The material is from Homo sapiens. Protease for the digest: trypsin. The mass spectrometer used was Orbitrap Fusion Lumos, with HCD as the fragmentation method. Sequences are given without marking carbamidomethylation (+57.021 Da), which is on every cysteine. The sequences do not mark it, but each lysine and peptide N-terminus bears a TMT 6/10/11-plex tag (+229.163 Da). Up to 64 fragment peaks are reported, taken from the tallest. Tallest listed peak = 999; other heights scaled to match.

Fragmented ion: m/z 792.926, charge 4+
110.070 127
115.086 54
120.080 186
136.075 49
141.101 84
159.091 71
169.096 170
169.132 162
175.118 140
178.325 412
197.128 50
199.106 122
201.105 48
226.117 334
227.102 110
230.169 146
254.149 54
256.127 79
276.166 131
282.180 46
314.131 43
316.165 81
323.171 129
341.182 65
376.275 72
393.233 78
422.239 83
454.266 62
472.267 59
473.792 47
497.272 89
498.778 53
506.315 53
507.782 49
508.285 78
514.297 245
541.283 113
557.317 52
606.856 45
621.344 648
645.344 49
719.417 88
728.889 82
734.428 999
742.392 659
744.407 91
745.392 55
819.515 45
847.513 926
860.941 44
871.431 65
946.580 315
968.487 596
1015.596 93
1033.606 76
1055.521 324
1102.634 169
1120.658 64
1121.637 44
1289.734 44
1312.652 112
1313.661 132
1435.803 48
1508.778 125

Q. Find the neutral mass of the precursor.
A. It comes to 3167.675 Da, via (m/z − 1.00728) × 4.

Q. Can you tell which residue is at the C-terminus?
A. Arginine (R)

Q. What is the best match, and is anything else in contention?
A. YLDLLVSSPAFPQPVGSLSPEPMPLER
Certainty: 0.99

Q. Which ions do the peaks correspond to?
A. y1 (175.118); y4 (514.297); y5 (645.344); y5^2 (323.171); y6 (742.392); y7 (871.431); y8 (968.487); y9 (1055.521); y12 (1312.652); y14 (1508.778); b1 (393.233); b2 (506.315); b3 (621.344); b4 (734.428); b5 (847.513); b6 (946.580); b7 (1033.606); b11 (1435.803); y4-NH3 (497.272); b7-H2O (1015.596); b8-H2O (1102.634); a5 (819.515); internal PA-CO (141.101); internal PA (169.096); internal PV-CO (169.132); internal PV (197.128); internal PE-CO (199.106); internal PQ (226.117); internal PE (227.102); internal PVG (254.149); internal SPA (256.127); internal PAF (316.165); internal PVGS (341.182); internal PQPV (422.239); internal PVGSL (454.266); imm F (120.080); imm Y (136.075); tag ion (230.169); y12 isotope (1313.661)

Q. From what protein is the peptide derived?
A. 2-(3-amino-3-carboxypropyl)histidine synthase subunit 2 (DPH2, Q9BQC3), residues 172 to 198.

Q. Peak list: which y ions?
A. y1, y4, y5, y6, y7, y8, y9, y12 and y14.